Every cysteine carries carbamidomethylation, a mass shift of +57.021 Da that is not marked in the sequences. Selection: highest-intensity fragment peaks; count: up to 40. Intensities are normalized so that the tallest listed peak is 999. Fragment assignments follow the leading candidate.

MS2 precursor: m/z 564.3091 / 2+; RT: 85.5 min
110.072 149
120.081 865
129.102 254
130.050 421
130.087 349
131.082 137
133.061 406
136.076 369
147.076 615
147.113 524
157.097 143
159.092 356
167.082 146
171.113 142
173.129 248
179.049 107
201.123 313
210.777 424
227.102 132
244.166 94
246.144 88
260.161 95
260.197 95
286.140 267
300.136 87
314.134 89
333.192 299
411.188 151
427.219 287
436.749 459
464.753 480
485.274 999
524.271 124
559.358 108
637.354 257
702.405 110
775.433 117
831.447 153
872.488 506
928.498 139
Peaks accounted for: y1-18 at 129.102, y1-17 at 130.087, a2 at 131.082, y1 at 147.113, imm W at 159.092, int. PTD at 314.134, y2 at 333.192, int. PPTD at 411.188, int. PTDL at 427.219, y7^2 at 436.749, y8^2 at 485.274, int. PPTDL at 524.271, y4 at 559.358, int. PPTDLI at 637.354, y6 at 775.433, y7 at 872.488
Call: ASPPTDLIWK (confidence 99%)
Mods: none | Precursor mass error: +1.2 ppm | Intensity explained: 45% | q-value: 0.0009 | Measured neutral mass: 1126.604 Da | Cleavage: one end was not made by the enzyme

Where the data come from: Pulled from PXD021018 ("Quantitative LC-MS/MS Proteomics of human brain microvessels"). The sample was obtained from Homo sapiens. Experimental condition: material: brain microvessels; extract: tryptic peptides (FASP). Enzyme: trypsin. Acquisition details: instrument Q Exactive HF, fragmentation HCD.